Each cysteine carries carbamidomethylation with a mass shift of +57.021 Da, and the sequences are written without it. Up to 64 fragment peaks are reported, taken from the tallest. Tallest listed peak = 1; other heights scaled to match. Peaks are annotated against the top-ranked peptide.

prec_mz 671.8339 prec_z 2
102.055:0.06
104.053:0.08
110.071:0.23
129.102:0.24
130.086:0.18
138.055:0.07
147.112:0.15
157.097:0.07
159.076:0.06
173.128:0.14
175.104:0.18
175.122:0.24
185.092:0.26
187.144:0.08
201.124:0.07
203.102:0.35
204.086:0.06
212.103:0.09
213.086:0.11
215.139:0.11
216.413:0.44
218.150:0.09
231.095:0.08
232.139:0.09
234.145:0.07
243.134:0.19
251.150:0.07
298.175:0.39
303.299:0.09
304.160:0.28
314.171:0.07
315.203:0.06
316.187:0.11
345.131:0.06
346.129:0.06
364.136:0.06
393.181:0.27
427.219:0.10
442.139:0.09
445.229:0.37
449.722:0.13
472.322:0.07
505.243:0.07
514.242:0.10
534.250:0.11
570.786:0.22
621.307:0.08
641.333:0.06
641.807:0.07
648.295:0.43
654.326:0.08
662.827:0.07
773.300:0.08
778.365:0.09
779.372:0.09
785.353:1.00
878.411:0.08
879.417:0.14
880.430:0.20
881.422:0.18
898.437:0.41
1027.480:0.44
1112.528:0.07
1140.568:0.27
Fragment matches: {"y2 +ER": 304.160, "y4 +TE": 534.250, "y5 +N": 648.295, "y6 +H": 785.353, "y6++": 393.181, "y7 +I": 898.437, "y7++": 449.722, "y8 +E": 1027.480, "y8++": 514.242, "y9 +L": 1140.568, "y9++": 570.786, "y10++ +T": 621.307, "b2 +TT": 203.102, "b3 +L": 316.187, "b4 +E": 445.229, "y7-H2O": 880.430, "y8-H2O++": 505.243, "b2-H2O": 185.092, "b3-H2O": 298.175, "b4-H2O": 427.219, "precursor-H2O++": 662.827, "int. TL-CO": 187.144, "int. TE-H2O": 213.086, "int. TL": 215.139, "int. TE": 231.095, "int. LE": 243.134, "int. IH": 251.150, "immonium E": 102.055, "immonium H": 110.071}
Top hit: TTLEIHNTEER 0.99
Modifications: none
Formula: C55H91N17O22
Error: +0.6 ppm
Intensity explained: 64%
Protein: Tyrosine-protein phosphatase non-receptor type 9 (PTPN9, P43378)
Protein positions: 445-455
Protein's organism: Homo sapiens
Observed mass: 1341.653 Da
Order not shown by the fragments: T8-E9, E10-R11

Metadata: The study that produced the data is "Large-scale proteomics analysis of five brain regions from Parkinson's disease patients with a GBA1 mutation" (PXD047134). Organism of origin: Homo sapiens. Digestion of the proteins employed trypsin. Spectra were acquired by HCD fragmentation; the instrument was Q Exactive HF.